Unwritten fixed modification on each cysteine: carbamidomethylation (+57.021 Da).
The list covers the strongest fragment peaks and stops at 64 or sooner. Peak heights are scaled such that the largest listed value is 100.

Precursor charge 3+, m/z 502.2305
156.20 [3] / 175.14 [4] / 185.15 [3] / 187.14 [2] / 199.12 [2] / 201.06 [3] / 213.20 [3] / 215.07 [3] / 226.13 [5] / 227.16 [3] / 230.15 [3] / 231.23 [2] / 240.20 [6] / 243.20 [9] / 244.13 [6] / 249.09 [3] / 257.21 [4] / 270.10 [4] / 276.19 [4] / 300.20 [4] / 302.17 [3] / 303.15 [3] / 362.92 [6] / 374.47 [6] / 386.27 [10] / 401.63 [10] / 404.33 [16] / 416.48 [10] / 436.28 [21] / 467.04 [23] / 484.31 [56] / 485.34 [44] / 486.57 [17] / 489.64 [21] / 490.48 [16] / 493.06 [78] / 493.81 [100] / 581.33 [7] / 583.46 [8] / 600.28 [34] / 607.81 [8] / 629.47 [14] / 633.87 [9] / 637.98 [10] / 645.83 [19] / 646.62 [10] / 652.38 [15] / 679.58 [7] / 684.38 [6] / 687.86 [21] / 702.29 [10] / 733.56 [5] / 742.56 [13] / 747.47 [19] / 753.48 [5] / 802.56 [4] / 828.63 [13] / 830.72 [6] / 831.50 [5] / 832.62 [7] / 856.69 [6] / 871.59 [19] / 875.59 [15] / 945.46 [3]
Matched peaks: no assignments
Ranked matches: unknown

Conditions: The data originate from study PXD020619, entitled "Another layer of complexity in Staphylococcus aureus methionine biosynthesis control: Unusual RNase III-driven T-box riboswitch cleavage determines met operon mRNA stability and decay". In terms of species, the sample is from Staphylococcus aureus subsp. aureus str. Newman. Conditions of this sample: strain: Newman; material: cells; medium: chemically defined medium without methionine; treatment: methionine addition after methionine deprivation; dose: 10 mM methionine. Proteins were digested with trypsin. MS2 resolution: low (0.5 m/z tolerance).